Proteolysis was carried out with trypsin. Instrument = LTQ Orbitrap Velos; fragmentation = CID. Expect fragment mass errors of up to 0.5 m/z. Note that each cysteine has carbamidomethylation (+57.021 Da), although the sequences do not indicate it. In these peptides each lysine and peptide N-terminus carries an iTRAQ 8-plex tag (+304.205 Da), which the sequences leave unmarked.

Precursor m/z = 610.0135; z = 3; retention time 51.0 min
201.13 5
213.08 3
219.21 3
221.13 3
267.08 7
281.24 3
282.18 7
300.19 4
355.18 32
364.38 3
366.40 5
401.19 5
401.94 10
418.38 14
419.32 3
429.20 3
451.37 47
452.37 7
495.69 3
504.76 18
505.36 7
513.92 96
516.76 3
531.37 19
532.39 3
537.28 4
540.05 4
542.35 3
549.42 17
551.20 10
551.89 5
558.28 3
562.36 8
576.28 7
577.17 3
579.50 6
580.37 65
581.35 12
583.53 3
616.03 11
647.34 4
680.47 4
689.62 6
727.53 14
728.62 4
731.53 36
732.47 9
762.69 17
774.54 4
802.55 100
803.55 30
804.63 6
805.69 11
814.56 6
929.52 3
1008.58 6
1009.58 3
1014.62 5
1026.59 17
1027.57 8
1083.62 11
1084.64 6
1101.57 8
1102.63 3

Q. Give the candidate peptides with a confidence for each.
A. ILAEAPDSFEK
Probability correct: 0.99

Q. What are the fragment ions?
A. 451.37 y1, 580.37 y2, 727.53 y3, 814.56 y4, 929.52 y5, 1026.59 y6, 513.92 y6^2+, 549.42 y7^2+, 418.38 b1, 531.37 b2, 731.53 b4, 802.55 b5, 401.94 b5^2+, 1014.62 b7, 1101.57 b8, 551.20 b8^2+, 562.36 y2-18, 1008.58 y6-18, 504.76 y6-18^2+, 1083.62 b8-18, 542.35 b8-18^2+, 616.03 b9-18^2+, 419.32 b1 M+1, 452.37 y1 M+1, 532.39 b2 M+1, 581.35 y2 M+1, 728.62 y3 M+1, 732.47 b4 M+1, 803.55 b5 M+1, 1027.57 y6 M+1, 1084.64 b8-18 M+1, 1102.63 b8 M+1

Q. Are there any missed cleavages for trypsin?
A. Zero.

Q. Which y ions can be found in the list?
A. y1, y2, y3, y4, y5, y6 and y7.

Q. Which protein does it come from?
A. Nuclear pore complex protein Nup88 (Nup88, O08658, Rattus norvegicus), residues 522 to 532.